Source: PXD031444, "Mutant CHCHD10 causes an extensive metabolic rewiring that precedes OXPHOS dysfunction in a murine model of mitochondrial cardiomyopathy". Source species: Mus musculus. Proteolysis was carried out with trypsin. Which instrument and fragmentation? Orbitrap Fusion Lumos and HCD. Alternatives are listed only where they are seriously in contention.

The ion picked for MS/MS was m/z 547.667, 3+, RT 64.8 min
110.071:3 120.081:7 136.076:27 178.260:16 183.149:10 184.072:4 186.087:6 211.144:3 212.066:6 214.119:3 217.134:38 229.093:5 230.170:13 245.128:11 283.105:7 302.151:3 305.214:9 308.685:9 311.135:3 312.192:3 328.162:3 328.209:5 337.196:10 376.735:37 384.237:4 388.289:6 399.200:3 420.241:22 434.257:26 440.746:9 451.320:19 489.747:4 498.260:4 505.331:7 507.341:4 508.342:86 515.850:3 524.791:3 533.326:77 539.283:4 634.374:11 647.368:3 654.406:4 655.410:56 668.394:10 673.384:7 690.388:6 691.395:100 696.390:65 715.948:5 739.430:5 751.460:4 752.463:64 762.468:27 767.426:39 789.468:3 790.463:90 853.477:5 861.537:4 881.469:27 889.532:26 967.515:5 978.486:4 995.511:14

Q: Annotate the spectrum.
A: 451.32 [y1], 508.34 [y2], 655.41 [y3], 328.21 [y3^2], 752.46 [y4], 376.74 [y4^2], 434.26 [b1], 533.33 [b2], 634.37 [b3], 691.40 [b4], 790.46 [b5], 889.53 [b6], 673.38 [b4-H2O], 505.33 [a2], 762.47 [a5], 861.54 [a6], 217.13 [int. PF-CO], 245.13 [int. PF], 302.15 [int. PFG], 120.08 [immonium F], 305.21 [tag ion]

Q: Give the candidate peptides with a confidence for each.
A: (tmtpro)-EVTGVVPFGK(tmtpro)
ID confidence: 0.99

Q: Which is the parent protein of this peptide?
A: Sterol 26-hydroxylase, mitochondrial (Cyp27a1, Q9DBG1), residues 366 to 375.

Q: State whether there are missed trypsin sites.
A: None were missed.